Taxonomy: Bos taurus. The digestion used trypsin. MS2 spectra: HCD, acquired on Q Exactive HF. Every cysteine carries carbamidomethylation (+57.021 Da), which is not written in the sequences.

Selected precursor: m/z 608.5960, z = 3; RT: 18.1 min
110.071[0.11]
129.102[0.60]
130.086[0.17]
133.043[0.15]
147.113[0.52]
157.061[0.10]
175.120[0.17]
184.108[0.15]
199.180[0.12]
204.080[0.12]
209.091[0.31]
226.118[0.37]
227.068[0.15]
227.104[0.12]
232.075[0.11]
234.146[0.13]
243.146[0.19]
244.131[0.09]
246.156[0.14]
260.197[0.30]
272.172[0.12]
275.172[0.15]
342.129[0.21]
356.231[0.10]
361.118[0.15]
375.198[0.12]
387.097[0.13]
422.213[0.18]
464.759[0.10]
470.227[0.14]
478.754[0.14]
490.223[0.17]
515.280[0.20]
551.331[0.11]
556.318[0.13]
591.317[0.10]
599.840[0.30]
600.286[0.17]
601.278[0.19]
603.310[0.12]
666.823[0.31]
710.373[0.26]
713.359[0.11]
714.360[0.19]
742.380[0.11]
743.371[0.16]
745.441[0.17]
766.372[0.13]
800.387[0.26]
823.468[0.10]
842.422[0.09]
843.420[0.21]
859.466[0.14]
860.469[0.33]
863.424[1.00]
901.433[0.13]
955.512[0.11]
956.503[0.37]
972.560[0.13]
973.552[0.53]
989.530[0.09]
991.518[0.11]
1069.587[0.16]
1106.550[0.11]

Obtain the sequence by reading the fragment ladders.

The precursor sits at m/z 608.5960 with charge 3+, so the neutral mass is 1822.766 Da.

The y series is read from the C-terminus and starts from water plus a proton (19.018):
y1 175.120: +156.102 = R
y2 246.156: +71.036 = A
y3 375.198: +129.042 = E
y4 490.223: +115.025 = D
y5 603.310: +113.087 = L/I
y6 766.372: +163.062 = Y
y7 863.424: +97.052 = P
y8 991.518: +128.094 = K
y9 1106.550: +115.032 = D
Last y ion to MH+: 717.22 = a gap, not read here

Reading, N- to C-terminus: [717.22]DKPYLDEAR (unresolved stretches are given as masses). Leu and Ile weigh the same, so both are written L.

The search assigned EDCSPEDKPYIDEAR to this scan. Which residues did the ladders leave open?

The gap of 717.22 is EDC[Carbamidomethyl]SPE, calculated 717.228.
Peptide mass: 1822.768 Da (calculated).

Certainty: 0.99
Ions assigned:
y7: 863.424
y11++: 666.823
internal-PED: 342.129
y1: 175.120
y4: 490.223
imm(C(cam)): 133.043
b2-H2O: 227.068
y2: 246.156
internal-PEDK: 470.227
y6: 766.372
b3-H2O: 387.097
y3: 375.198
y5: 603.310
y8: 991.518
y9: 1106.550